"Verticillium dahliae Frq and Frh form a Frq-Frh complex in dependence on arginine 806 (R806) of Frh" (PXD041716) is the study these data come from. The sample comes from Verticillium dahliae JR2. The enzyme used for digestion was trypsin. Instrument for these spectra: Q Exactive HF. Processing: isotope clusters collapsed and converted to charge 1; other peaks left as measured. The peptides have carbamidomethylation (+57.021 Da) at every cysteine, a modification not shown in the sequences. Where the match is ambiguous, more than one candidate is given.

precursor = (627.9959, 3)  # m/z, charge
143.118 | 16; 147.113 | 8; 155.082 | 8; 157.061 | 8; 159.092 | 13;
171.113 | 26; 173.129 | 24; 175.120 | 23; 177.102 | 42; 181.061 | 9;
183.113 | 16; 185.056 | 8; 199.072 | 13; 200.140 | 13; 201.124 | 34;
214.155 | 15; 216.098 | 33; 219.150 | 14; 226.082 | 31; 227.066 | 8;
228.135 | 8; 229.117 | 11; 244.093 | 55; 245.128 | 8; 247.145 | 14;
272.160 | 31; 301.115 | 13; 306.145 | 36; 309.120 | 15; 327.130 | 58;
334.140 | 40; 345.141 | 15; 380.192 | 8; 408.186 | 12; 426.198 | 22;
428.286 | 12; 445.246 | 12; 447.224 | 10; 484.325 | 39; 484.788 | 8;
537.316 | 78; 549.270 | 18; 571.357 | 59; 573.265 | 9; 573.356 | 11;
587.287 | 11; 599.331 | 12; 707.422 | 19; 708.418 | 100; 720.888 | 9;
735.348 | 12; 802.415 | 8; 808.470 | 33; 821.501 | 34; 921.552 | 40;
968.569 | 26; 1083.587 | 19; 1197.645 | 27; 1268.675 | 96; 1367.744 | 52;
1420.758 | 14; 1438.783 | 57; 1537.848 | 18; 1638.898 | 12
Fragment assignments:
- 143.118: VA-CO internal
- 171.113: VA internal
- 173.129: TV-CO internal
- 175.120: y1
- 183.113: TV-H2O internal
- 201.124: TV internal
- 216.098: a2
- 226.082: b2-H2O
- 227.066: b2-NH3
- 244.093: b2
- 272.160: TVA internal
- 301.115: AND internal
- 327.130: b3-H2O
- 345.141: b3
- 426.198: b4-H2O
- 484.325: y4
- 484.788: y8++
- 571.357: y5
- 708.418: y6
- 821.501: y7
- 968.569: y8
- 1083.587: y9
- 1197.645: y10
- 1268.675: y11
- 1367.744: y12
- 1438.783: y13
- 1537.848: y14
- 1638.898: y15
Top hit: NETVAVANDFLHSPLVR
Estimated confidence: 99%
Calculated mass: 1880.9745 Da
Error: -4.6 ppm
Backbone bonds with an ion: 13 of 16
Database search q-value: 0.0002
Neutral mass: 1880.966 Da